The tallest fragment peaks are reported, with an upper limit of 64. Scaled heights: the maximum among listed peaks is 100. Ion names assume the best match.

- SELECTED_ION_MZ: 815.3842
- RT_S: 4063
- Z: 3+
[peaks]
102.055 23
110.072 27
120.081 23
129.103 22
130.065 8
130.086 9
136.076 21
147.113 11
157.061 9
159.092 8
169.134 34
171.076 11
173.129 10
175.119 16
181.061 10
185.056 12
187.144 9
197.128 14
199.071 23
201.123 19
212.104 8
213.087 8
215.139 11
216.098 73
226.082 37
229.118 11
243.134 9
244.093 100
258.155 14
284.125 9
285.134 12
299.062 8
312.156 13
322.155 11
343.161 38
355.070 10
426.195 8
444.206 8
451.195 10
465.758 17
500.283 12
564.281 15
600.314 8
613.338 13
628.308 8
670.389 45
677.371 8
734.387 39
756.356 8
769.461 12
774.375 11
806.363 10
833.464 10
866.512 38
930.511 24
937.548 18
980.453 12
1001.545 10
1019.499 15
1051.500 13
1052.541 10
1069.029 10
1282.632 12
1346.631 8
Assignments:
imm. E 102.055
imm. H 110.072
imm. F 120.081
internal PV-CO 169.134
internal VT-CO 173.129
y1 175.119
internal TL-CO 187.144
internal PV 197.128
internal VT 201.123
internal TL 215.139
a2 216.098
b2-H2O 226.082
internal EV 229.118
internal LE 243.134
b2 244.093
y2-CH4SO 258.155
internal DAP 284.125
internal FH 285.134
y2 322.155
b3 343.161
b4-H2O 426.195
b4 444.206
y3 451.195
y8(2+) 465.758
y4-CH4SO 500.283
y4 564.281
y6-CH4SO 670.389
y5 677.371
y6 734.387
y7-CH4SO 769.461
b14(2+) 806.363
y7 833.464
y8-CH4SO 866.512
y8 930.511
y9-CH4SO 937.548
y9 1001.545
y18-CH4SO(2+) 1019.499
y18(2+) 1051.500
y12-CH4SO 1282.632
y12 1346.631
Peptide: NEVTLEFHQN[+0.9840]DDAPVGLLEM[+15.9949]R
Match probability: 0.95
Molecular formula: C104H162N28O38S; Monoisotopic mass: 2443.1326 Da; Error: -0.7 ppm; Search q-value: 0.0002; Source protein: FACT complex subunit Ssrp1 (Ssrp, Q05344); Residues: 144-164; Protein's organism: Drosophila melanogaster; Measured neutral mass: 2443.131 Da

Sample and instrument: Biological source: Drosophila melanogaster. Protease for the digest: trypsin. Mass spectrometer: Q Exactive. Fragmentation method: HCD.